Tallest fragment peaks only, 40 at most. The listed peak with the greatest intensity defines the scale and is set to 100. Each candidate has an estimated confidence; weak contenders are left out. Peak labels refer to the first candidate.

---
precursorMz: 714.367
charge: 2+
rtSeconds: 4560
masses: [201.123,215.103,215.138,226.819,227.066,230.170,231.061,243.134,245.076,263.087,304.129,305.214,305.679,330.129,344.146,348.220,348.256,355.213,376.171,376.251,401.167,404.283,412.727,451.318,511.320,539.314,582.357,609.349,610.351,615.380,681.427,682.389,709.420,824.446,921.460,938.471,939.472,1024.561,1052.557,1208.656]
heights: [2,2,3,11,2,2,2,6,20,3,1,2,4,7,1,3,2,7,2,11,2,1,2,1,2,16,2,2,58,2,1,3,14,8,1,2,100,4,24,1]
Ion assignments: {"215.103": "int(VD)", "215.138": "int(IE-CO)", "231.061": "int(DD)", "243.134": "int(IE)", "245.076": "y2-H2O", "263.087": "y2", "305.214": "tag ion", "330.129": "int(VDD)", "344.146": "int(DDL)", "348.256": "a1", "376.171": "y3", "376.251": "b1", "401.167": "int(AVDD)", "511.320": "a2", "539.314": "b2", "582.357": "a3", "610.351": "b3", "681.427": "a4", "709.420": "b4", "824.446": "b5", "921.460": "b6-H2O", "939.472": "b6", "1024.561": "a7", "1052.557": "b7"}
ID: (+304.21)-AYAVDDLIED (0.99)
PTMs: a TMTpro tag on the N-terminus
Monoisotopic mass: 1426.7152 Da
Backbone bonds with an ion: 8 of 9
Order not shown by the fragments: E9-D10

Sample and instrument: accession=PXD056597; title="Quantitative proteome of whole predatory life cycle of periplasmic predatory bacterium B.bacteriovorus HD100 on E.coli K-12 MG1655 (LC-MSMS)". Source species: Bdellovibrio bacteriovorus HD100. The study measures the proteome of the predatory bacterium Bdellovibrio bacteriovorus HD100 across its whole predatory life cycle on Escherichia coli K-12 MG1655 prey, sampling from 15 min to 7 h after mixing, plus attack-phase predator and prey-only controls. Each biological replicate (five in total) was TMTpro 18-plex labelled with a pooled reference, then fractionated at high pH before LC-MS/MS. Experimental condition: strain: HD100 and K-12 MG1655; material: cell pellet; genotype: wild type; medium: Ca/HEPES buffer. The enzyme used for digestion was trypsin. Data acquired on Orbitrap Fusion Lumos.